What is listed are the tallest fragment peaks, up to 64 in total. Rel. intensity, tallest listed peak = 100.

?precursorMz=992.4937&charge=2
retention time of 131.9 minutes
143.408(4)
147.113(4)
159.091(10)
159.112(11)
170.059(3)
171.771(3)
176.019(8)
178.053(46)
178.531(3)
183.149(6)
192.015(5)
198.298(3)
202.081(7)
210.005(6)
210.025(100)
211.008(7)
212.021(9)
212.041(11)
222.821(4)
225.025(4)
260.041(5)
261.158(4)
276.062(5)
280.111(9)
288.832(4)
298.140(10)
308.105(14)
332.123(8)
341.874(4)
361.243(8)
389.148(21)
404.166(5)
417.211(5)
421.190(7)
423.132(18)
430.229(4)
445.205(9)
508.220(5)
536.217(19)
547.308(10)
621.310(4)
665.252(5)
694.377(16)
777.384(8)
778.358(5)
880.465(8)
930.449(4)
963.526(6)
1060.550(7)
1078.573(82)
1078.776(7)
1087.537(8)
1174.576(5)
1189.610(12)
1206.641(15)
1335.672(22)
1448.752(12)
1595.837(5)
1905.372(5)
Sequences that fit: {"IDC[Carbamidomethyl]FLEQPTSVFGETLK": "very strong"}
Mods: carbamidomethylation on C3
Matched intensity: 41%
Protein match: Nucleolar protein 56 (Nop56, Q8IGT5)
Protein's organism: Drosophila melanogaster
Order not shown by the fragments: I1-C3, P8-T9, S10-V11, G13-E14, T15-L16
Assignments:
mz,ion
147.113,y1
361.243,y3
389.148,b3
421.190,int C[Carbamidomethyl]FL
423.132,int DC[Carbamidomethyl]F
508.220,a4
536.217,b4
547.308,y5
694.377,y6
880.465,y8
963.526,y9-18
1060.550,y10-18
1078.573,y10
1189.610,y11-17
1206.641,y11
1335.672,y12
1448.752,y13
1595.837,y14

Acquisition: The sample analysed here came from Drosophila melanogaster. The study maps in vivo protein partners of Dicer-2 in adult fruit flies by anti-GFP immunoprecipitation and mass spectrometry. Dicer-2 null flies complemented with wild-type, helicase-mutant or RNase III-mutant GFP::Dicer-2 were compared with control lines (wild-type and GFP-expressing) after mock (TRIS) or Drosophila C virus injection, in triplicate. Whole flies lysed, anti-GFP immunoprecipitation (uMACS), methanol/ammonium acetate precipitation, reduction-alkylation, trypsin digestion; nanoLC C18 reversed-phase, Q Exactive Plus, positive mode DDA, HCD; spectral counting. Experimental condition: material: whole adult flies; extract: anti-GFP immunoprecipitate. The peptides come from proteins digested with trypsin.